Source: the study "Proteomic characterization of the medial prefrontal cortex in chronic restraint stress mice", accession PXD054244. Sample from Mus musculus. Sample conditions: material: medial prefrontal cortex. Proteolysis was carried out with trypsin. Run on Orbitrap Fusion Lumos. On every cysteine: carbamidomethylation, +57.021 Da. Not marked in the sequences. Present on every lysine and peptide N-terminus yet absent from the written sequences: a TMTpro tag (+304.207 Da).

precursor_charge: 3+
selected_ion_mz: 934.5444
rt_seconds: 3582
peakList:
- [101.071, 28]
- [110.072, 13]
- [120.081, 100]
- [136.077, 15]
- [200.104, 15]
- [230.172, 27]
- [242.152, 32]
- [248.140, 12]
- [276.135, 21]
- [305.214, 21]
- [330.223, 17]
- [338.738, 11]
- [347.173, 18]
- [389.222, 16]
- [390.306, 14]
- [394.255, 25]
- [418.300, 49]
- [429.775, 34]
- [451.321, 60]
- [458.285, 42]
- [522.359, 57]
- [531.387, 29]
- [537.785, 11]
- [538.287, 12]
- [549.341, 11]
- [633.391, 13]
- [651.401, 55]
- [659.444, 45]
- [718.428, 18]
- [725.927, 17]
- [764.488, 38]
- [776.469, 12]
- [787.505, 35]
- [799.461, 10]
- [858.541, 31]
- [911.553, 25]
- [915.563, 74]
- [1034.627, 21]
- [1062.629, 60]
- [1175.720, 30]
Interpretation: ILQQAGFIQFAQLQFLEAK
Match confidence: high, 90%
Mods: only the fixed ones; Chemical formula: C120[13C]14H211N27[15N]4O33; Precursor error: -0.8 ppm; From protein: Transforming growth factor-beta receptor-associated protein 1 (Tgfbrap1, Q3UR70); Protein positions: 352-370; Organism: Mus musculus; Observed mass: 2800.611 Da; Order not shown by the fragments: Q9-Q14
Fragment assignments:
imm(F)	120.081
b6	915.563
y1	451.321
b7	1062.629
y2	522.359
y3	651.401
b1	418.300
b3	659.444
y4	764.488
b4	787.505
int. LQ	242.152
b5	858.541
b8	1175.720
b2	531.387
imm(Q)	101.071
y5	911.553
whole tag	305.214
int. QF	276.135
int. QFA	347.173
int. FIQ	389.222
int. QA	200.104
a1	390.306
y3-18	633.391
int. QF-28	248.140